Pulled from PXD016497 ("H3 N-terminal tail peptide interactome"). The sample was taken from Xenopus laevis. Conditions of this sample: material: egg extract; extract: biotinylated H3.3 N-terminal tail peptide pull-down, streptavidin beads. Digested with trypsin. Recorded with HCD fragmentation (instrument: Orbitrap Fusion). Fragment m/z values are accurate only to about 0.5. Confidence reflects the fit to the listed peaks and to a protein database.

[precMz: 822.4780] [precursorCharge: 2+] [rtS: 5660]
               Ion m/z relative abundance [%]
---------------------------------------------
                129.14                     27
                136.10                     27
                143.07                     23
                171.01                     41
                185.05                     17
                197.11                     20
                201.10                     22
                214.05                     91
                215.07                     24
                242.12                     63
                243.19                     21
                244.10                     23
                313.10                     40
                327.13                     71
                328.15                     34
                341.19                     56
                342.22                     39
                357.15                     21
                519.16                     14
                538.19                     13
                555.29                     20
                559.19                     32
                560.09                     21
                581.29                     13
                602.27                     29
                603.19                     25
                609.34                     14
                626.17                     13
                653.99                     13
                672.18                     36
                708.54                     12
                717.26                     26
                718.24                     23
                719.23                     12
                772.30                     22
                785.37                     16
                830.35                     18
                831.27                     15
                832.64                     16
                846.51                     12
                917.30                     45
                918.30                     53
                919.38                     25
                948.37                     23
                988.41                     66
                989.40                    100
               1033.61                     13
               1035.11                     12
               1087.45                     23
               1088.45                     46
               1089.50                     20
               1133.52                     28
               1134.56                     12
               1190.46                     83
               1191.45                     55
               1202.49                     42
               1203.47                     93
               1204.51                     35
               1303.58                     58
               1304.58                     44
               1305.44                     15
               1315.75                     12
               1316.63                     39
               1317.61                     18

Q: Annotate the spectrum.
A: 214.05 a(3); 1190.46 y(12); 242.12 b(3); 1303.58 y(13); 341.19 b(4); 1191.45 y(12) isotope; 1304.58 y(13) isotope; 171.01 b(2); 313.10 a(4); 672.18 y(7); 559.19 y(6); 1133.52 y(11); 129.14 y(1)-H2O; 136.10 imm(Y); 948.37 y(9); 143.07 a(2); 785.37 y(8); 1134.56 y(11) isotope

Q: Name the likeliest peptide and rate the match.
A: GLAVLGGQYLLGGQLGK
Estimated confidence: 99%
Competing matches: nothing close

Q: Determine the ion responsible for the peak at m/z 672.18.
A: The ion y(7) gives the peak at m/z 672.18; it corresponds to the last 7 residues (LGGQLGK), charge 1+.

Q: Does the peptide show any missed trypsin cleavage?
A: No.

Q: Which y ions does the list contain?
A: y6, y7, y8, y9, y11, y12 and y13.